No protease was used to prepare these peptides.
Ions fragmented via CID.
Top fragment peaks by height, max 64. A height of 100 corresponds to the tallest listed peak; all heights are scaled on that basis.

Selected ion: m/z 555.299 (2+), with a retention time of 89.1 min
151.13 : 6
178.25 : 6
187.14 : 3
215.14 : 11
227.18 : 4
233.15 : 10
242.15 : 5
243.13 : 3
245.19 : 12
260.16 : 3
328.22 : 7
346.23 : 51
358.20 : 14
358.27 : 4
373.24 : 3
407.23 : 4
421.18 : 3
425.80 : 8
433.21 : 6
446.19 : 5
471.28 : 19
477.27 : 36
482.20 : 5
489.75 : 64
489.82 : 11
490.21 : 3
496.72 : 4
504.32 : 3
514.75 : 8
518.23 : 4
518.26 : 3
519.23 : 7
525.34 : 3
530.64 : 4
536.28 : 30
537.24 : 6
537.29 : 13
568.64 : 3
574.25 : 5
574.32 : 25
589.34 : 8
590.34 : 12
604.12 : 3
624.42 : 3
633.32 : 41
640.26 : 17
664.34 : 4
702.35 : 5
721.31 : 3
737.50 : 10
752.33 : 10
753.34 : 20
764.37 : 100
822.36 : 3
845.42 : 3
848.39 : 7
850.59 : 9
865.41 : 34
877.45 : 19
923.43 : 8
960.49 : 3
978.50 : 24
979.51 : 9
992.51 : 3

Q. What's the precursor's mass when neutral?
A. 1108.583 Da, the result of (m/z minus 1.00728) times 2.

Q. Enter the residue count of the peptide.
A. 9 residues.

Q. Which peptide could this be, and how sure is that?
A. LLQDYMLTL
Confidence: confident, 99%

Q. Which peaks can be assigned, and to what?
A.
m/z 215.14: y(2)-H2O+
m/z 227.18: b(2)+
m/z 233.15: y(2)+
m/z 242.15: int(LQ)
m/z 328.22: y(3)-H2O+
m/z 346.23: y(3)+
m/z 477.27: y(4)+
m/z 633.32: b(5)+
m/z 764.37: b(6)+
m/z 865.41: y(7)-H2O+
m/z 877.45: b(7)+
m/z 960.49: b(8)-H2O+
m/z 978.50: b(8)+